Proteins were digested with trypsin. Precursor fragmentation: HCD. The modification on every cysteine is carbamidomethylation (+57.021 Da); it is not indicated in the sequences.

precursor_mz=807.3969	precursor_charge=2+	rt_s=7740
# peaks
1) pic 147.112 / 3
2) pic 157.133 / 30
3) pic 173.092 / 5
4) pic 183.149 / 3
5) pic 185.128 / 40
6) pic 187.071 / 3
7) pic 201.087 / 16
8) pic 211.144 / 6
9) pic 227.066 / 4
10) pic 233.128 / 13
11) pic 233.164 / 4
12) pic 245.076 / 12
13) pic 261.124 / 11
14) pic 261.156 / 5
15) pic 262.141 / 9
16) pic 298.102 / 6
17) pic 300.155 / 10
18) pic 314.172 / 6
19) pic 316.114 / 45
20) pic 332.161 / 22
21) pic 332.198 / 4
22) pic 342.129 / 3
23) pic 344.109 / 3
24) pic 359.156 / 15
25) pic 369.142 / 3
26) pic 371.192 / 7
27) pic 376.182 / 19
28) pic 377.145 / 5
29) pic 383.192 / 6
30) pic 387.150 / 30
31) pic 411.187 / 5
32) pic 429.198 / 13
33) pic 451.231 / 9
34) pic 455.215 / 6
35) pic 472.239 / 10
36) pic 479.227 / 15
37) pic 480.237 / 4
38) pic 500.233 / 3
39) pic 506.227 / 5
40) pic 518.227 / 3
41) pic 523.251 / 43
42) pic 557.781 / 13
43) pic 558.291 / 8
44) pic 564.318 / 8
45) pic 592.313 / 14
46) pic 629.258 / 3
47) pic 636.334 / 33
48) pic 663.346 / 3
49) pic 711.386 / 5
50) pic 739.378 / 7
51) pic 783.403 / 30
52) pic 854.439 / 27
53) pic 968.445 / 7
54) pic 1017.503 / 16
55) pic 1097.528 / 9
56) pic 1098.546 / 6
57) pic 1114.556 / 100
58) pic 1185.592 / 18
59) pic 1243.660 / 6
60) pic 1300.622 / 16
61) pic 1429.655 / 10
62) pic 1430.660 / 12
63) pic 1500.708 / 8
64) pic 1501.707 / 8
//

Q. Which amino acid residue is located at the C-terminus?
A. Residue: lysine (K).

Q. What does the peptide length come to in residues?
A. Length: 14 residues.

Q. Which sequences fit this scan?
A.
1. IAEDAPYAFLFNDK	confident, 99%

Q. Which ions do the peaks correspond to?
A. 1114.556 is y_9 | 316.114 is internal AED | 523.251 is y_4 | 185.128 is b_2 | 636.334 is y_5 | 387.150 is internal AEDA | 157.133 is a_2 | 783.403 is y_6 | 854.439 is y_7 | 332.161 is internal APY | 376.182 is y_3 | 1185.592 is y_10 | 1017.503 is y_8 | 201.087 is internal AE | 1300.622 is y_11 | 359.156 is y_3-NH3 | 479.227 is internal PYAF | 592.313 is internal PYAFL | 233.128 is internal PY-CO | 429.198 is b_4 | 557.781 is y_9++ | 1430.660 is y_12 isotope | 245.076 is internal ED | 261.124 is internal PY | 1429.655 is y_12 | 472.239 is a_5 | 1097.528 is y_9-NH3 | 262.141 is y_2 | 1501.707 is y_13 isotope | 1500.708 is y_13 | 739.378 is internal PYAFLF | 298.102 is internal AED-H2O | 314.172 is b_3 | 173.092 is internal AE-CO | 377.145 is internal FND | 411.187 is b_4-H2O | 506.227 is y_4-NH3 | 332.198 is internal AFL | 227.066 is internal ED-H2O | 147.112 is y_1 | 500.233 is b_5 | 187.071 is internal DA

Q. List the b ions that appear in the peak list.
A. b2, b3, b4 and b5.

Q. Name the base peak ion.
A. m/z 1114.556 is due to y_9, that is, the last 9 residues (PYAFLFNDK), charge 1+.

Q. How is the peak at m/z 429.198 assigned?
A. m/z 429.198 corresponds to b_4, i.e. the first 4 residues (IAED), charge 1+.

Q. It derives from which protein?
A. Peptide ABC transporter substrate-binding protein (AZI85_11030, A0A150WCA6, Bdellovibrio bacteriovorus), residues 496 to 509 (shared; other genes: 3).